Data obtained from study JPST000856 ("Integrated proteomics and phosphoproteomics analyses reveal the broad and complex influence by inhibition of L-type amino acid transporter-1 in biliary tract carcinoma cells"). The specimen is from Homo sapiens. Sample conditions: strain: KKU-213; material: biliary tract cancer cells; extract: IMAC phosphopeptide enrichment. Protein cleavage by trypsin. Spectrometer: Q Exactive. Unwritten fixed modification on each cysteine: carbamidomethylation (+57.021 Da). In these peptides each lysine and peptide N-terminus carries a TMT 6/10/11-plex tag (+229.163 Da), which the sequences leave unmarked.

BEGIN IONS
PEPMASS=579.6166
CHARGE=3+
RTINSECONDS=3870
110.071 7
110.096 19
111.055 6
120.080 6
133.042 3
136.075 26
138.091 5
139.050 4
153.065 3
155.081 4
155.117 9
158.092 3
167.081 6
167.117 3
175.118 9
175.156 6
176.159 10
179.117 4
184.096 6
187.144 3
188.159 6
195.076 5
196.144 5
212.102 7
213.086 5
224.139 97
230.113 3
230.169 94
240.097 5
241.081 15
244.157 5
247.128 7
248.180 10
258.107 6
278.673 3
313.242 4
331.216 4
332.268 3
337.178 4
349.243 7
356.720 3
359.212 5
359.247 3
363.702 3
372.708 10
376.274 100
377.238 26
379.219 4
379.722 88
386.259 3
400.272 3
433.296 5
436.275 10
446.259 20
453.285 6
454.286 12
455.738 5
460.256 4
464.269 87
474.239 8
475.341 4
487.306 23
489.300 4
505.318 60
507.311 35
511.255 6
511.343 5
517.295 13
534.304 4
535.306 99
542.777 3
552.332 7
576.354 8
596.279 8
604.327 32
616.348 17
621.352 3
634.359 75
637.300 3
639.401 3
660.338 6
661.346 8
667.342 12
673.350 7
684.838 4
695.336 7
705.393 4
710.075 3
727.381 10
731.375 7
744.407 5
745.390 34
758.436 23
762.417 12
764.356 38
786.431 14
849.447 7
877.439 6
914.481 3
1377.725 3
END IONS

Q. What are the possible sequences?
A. FSACS[Phospho]LQEEK, probability 99%

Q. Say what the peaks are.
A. 120.08 [Imm-F]; 133.04 [Imm-C(cam)]; 230.11 [QE-CO internal]; 230.17 [intact tag]; 240.10 [QE-H2O internal]; 244.16 [y2-H2O^2]; 258.11 [QE internal]; 349.24 [a1]; 359.25 [y1-NH3]; 372.71 [y4-H2O^2]; 376.27 [y1]; 377.24 [b1]; 436.28 [a2]; 446.26 [b2-H2O]; 464.27 [b2]; 487.31 [y2-H2O]; 505.32 [y2]; 507.31 [a3]; 517.30 [b3-H2O]; 535.31 [b3]; 616.35 [y3-H2O]; 634.36 [y3]; 667.34 [a4]; 695.34 [b4]; 744.41 [y4-H2O]; 745.39 [y4-NH3]; 762.42 [y4]; 764.36 [b5-H3PO4]; 877.44 [b6-H3PO4]

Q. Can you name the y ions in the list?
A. y1, y2, y3 and y4.